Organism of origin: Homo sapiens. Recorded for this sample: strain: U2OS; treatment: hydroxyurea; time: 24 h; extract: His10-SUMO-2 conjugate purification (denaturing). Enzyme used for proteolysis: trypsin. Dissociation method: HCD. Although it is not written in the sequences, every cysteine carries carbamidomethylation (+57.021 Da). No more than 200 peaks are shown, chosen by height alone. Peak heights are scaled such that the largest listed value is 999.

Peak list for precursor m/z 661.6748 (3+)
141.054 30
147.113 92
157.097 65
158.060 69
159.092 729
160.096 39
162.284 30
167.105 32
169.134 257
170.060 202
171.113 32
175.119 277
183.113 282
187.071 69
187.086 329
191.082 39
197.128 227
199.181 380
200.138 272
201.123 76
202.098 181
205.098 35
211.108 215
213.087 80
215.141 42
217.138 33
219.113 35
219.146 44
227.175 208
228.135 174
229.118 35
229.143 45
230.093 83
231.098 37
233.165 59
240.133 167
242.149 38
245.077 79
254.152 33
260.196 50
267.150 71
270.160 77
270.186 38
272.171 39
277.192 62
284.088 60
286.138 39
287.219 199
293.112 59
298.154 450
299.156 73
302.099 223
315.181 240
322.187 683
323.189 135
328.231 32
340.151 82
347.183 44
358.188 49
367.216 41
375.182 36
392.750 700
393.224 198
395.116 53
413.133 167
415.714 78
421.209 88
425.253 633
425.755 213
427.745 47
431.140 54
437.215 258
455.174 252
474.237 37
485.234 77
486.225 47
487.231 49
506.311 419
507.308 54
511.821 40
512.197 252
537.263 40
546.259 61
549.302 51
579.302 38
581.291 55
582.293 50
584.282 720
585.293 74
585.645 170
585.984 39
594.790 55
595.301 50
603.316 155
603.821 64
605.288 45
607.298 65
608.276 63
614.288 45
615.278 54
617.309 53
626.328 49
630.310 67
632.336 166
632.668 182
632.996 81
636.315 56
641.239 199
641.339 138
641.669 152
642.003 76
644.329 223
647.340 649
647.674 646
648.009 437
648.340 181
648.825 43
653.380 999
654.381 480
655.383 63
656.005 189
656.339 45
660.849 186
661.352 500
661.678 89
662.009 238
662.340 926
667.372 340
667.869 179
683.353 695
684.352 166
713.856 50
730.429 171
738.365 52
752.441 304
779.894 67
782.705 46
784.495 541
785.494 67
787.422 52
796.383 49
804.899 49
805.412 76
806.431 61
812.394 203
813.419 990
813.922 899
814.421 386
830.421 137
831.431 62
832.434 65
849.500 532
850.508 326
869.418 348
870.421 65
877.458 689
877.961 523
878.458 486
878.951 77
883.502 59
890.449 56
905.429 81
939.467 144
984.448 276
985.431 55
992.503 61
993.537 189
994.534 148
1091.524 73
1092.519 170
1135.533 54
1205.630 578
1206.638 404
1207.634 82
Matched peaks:
| m/z | ion |
|---|---|
| 175.119 | y(1) |
| 322.187 | y(2) |
| 393.224 | y(3) |
| 506.311 | y(4) |
| 653.380 | y(5) |
| 752.441 | y(6) |
| 849.500 | y(7) |
| 425.253 | y(7) 2+ |
| 993.537 | y(9) |
| 1205.630 | y(11) |
| 603.316 | y(11) 2+ |
| 667.372 | y(12) 2+ |
| 813.419 | y(14) 2+ |
| 877.458 | y(15) 2+ |
| 230.093 | b(1) |
| 358.188 | b(2) |
| 804.899 | y(14)-NH3 2+ |
| 487.231 | b(7)-NH3 2+ |
| 202.098 | a(1) |
| 656.005 | parent-NH3 3+ |
| 661.678 | parent 3+ |
| 421.209 | internal KYE |
| 549.302 | internal KYEK |
| 159.092 | imm. W |
| 160.096 | imm. W isotope |
| 323.189 | y(2) isotope |
| 425.755 | y(7) 2+ isotope |
| 603.821 | y(11) 2+ isotope |
| 654.381 | y(5) isotope |
| 655.383 | y(5) 2nd isotope |
| 656.339 | parent-NH3 3+ isotope |
| 667.869 | y(12) 2+ isotope |
| 813.922 | y(14) 2+ isotope |
| 814.421 | y(14) 2+ 2nd isotope |
| 850.508 | y(7) isotope |
| 877.961 | y(15) 2+ isotope |
| 878.458 | y(15) 2+ 2nd isotope |
| 994.534 | y(9) isotope |
| 1206.638 | y(11) isotope |
| 1207.634 | y(11) 2nd isotope |
First choice: [+43.0058]-WKYEKPDGSPVFIAFR
Est. probability: 0.99
Modified residues: carbamylation on the N-terminus; Formula: C95H135N23O24; Calculated monoisotopic mass: 1982.0050 Da; Share of listed intensity explained: 41%; Backbone bonds with an ion: 12 of 15; From protein: CD166 antigen (ALCAM, Q13740); Location: 56-71; Species: Homo sapiens